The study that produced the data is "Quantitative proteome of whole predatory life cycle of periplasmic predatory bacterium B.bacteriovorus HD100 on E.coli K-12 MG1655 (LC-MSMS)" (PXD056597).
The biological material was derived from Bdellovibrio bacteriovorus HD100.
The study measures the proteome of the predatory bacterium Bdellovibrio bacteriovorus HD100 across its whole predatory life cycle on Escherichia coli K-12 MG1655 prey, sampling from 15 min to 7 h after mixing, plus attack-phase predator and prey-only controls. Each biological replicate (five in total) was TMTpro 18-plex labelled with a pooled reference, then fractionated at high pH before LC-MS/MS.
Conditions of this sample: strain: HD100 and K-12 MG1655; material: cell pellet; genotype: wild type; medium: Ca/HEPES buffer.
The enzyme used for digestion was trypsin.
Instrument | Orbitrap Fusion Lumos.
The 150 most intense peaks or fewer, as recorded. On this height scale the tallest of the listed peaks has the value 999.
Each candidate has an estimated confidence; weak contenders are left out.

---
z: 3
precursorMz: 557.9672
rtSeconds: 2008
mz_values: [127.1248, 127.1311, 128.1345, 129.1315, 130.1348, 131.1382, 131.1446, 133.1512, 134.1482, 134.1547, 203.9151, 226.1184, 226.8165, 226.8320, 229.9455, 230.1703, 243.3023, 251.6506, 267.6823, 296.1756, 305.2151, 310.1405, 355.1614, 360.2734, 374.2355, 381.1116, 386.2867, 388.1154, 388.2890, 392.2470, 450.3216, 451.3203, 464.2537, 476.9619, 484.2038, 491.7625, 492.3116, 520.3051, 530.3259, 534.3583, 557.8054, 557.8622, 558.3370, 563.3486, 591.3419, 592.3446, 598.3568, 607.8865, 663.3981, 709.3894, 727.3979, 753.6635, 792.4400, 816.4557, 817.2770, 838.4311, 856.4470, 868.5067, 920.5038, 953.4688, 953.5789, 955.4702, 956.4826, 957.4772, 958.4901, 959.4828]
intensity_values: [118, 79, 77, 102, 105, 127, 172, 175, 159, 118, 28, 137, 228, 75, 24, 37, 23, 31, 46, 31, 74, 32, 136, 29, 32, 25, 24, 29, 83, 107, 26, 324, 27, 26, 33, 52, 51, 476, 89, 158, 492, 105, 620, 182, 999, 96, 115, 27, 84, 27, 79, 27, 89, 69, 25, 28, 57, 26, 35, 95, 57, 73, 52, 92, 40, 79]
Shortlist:
  [TMTpro]-SQAPQEEM[Oxidation]K[TMTpro] [secure]
Mods: a TMTpro tag on the N-terminus, oxidation on M8 and a TMTpro tag on K9
Monoisotopic mass: 1670.8795 Da
Cleavages seen: 7 of 8
Taxon: Bdellovibrio bacteriovorus
Precursor neutral mass: 1670.880 Da
Order not shown by the fragments: P4-Q5
Assignments: 451.3203 (y_1+); 598.3568 (y_2+); 727.3979 (y_3+); 856.4470 (y_4+); 392.2470 (b_1+); 520.3051 (b_2+); 591.3419 (b_3+); 816.4557 (b_5+); 534.3583 (y_2-CH4SO+); 663.3981 (y_3-CH4SO+); 709.3894 (y_3-H2O+); 792.4400 (y_4-CH4SO+); 838.4311 (y_4-H2O+); 920.5038 (y_5-CH4SO+); 492.3116 (a_2+); 563.3486 (a_3+); 226.1184 (int. PQ); 355.1614 (int. PQE); 484.2038 (int. PQEE); 305.2151 (whole tag); 127.1248 (tag reporter); 127.1311 (tag reporter); 128.1345 (tag reporter); 129.1315 (tag reporter); 130.1348 (tag reporter); 131.1382 (tag reporter); 131.1446 (tag reporter); 133.1512 (tag reporter); 134.1482 (tag reporter); 134.1547 (tag reporter); 592.3446 (b_3+ isotope)